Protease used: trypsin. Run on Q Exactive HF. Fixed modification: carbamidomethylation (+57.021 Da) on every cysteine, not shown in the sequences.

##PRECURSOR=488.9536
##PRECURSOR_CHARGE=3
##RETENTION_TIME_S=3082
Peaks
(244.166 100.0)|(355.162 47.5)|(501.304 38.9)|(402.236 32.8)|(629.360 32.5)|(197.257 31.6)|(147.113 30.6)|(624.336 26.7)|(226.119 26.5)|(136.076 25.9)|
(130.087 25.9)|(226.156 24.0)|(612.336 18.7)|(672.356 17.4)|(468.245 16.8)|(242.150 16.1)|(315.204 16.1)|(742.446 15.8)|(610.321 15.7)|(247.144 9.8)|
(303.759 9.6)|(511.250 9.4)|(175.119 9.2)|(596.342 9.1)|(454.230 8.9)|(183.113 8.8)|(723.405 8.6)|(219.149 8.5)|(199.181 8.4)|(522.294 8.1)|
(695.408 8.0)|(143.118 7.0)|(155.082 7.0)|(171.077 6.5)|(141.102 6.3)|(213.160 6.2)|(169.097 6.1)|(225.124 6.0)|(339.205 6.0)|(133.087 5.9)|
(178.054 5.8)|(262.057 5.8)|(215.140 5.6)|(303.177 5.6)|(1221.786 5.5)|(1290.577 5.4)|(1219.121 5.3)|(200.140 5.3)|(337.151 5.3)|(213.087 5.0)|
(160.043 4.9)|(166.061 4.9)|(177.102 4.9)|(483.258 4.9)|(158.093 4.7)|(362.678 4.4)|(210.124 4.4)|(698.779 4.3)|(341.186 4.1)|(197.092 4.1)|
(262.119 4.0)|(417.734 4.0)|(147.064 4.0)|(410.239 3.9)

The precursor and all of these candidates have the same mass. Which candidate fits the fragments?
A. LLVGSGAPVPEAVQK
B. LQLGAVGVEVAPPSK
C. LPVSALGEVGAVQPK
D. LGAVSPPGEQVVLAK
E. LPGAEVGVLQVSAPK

LPGAEVGVLQVSAPK (E).

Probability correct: 99%
Ion assignments: 147.113 (y1), 244.166 (y2), 315.204 (y3), 402.236 (y4), 501.304 (y5), 629.360 (y6), 742.446 (y7), 339.205 (b4), 468.245 (b5), 624.336 (b7), 723.405 (b8), 130.087 (y1-NH3), 226.156 (y2-H2O), 242.150 (y5-H2O++), 612.336 (y6-NH3), 596.342 (a7), 695.408 (a8), 141.102 (internal AP-CO), 155.082 (internal PG), 169.097 (internal AP), 213.160 (internal VL), 226.119 (internal PGA), 355.162 (internal PGAE), 454.230 (internal PGAEV), 511.250 (internal PGAEVG)